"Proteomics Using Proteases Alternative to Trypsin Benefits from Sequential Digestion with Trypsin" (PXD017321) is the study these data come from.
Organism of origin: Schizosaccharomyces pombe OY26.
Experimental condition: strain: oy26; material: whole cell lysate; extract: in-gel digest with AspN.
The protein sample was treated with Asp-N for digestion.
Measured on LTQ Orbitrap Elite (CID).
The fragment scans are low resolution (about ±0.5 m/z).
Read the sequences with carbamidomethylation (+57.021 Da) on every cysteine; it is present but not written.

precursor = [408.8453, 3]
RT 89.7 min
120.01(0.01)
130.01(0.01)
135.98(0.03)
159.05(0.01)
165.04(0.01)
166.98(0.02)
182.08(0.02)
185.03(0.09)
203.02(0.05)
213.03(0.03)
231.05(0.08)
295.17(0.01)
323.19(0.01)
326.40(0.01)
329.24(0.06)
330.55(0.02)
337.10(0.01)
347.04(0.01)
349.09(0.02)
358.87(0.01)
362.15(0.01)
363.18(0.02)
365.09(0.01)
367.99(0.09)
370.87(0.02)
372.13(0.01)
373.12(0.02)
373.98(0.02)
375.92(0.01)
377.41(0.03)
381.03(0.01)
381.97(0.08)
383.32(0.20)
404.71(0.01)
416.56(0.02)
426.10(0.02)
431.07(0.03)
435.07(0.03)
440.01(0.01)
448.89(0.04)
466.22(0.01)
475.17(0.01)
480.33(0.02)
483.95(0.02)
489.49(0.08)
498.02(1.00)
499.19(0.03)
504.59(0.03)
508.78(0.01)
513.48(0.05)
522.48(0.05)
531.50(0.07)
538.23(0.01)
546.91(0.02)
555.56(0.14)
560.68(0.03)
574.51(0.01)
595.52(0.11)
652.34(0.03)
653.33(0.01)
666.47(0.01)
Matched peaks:
182.08,y(1)
329.24,y(2)
652.34,y(4)
498.02,y(6)²⁺
555.56,y(7)²⁺
231.05,b(2)
448.89,b(6)²⁺
522.48,b(7)²⁺
489.49,y(6)-NH3²⁺
213.03,b(2)-H2O
203.02,a(2)
135.98,immonium Y
653.33,y(4) M+1
Possible sequences: {"DDWRWHFY": "near certain, 99%"}
Mods: none; Mass error: -0.6 ppm; Backbone bonds with an ion: 5 of 7; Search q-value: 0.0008; Neutral mass: 1223.514 Da